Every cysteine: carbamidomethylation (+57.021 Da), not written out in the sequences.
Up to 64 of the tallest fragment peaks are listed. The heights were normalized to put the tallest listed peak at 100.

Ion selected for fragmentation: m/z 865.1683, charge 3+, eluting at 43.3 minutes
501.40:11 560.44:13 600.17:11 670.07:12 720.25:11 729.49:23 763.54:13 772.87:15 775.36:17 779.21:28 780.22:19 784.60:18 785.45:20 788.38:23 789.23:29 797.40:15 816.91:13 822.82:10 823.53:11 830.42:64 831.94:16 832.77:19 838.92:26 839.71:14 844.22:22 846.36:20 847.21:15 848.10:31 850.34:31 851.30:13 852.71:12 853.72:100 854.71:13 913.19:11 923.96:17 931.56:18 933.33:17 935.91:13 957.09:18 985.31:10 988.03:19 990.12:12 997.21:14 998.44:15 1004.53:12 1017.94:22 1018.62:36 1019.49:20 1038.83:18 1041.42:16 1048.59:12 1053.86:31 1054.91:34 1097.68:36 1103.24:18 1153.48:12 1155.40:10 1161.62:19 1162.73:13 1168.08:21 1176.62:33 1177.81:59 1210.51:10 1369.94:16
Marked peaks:
y4	501.40
b12(2+)	720.25
y6 or b6	729.49
y7	830.42
b14(2+)	831.94
y8	931.56
b16(2+) or y16(2+)	933.33
y17(2+)	997.21
y9	1018.62
y9 13C	1019.49
y18(2+)	1053.86
b19(2+)	1097.68
y19(2+)	1103.24
b20(2+)	1161.62
y20(2+)	1176.62
b21(2+)	1210.51
y12	1369.94
Proposed sequence: IKFVIKRPELLTHSTTEVTQPR (prob. 99%)
Monoisotopic mass: 2592.4752 Da
Cleavages seen: 13 of 21
Neutral mass: 2592.483 Da
Residues the ladder does not order: I1-K2, K6-L10, L11-T12, T16-V18

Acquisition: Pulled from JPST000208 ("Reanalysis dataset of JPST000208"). The sample originates from Homo sapiens. The digest was prepared with trypsin. The experiment used LTQ Orbitrap Velos as its mass spectrometer. Fragment tolerance: 0.5 m/z.